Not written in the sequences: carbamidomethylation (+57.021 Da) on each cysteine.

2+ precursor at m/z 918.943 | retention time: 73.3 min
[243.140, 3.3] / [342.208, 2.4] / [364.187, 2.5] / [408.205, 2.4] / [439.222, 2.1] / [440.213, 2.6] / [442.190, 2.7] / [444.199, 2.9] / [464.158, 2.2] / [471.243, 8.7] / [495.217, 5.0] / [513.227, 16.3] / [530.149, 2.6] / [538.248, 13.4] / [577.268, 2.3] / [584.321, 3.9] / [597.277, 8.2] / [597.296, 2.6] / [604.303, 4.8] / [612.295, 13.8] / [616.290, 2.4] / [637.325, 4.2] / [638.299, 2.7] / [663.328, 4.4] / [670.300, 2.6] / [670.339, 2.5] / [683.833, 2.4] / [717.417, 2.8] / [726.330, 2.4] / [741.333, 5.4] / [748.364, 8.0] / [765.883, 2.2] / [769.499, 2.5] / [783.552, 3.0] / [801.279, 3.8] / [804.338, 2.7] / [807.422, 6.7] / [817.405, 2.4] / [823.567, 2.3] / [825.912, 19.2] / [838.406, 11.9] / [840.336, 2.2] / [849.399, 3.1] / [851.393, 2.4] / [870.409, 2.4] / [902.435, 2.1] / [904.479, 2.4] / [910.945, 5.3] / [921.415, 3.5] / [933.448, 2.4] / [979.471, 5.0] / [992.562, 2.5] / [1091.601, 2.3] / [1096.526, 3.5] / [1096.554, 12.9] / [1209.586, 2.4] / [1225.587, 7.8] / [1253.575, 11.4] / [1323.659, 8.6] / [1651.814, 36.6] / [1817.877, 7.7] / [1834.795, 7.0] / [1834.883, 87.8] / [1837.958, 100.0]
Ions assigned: 597.296 [y5] | 726.330 [y6 +E] | 1096.554 [y10] | 1225.587 [y11 +E] | 825.912 [y16^2] | 442.190 [b5] | 513.227 [b6 +A] | 612.295 [b7 +V] | 741.333 [b8 +E] | 604.303 [y11-18^2] | 817.405 [y16-17^2] | 495.217 [b6-18]
Top candidate: ADPTGAVEGTVIESFTDK
Probability: 90%
Formula: C79H125N19O31 | Share of listed intensity explained: 18% | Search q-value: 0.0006 | Measured neutral mass: 1835.871 Da

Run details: Sample origin: Bos taurus. Recorded for this sample: strain: Holstein (donor dams); material: pooled embryos; setting: developed in vivo; time: 8-12 cell stage. The proteins were cleaved with trypsin. Instrument of acquisition: timsTOF Pro.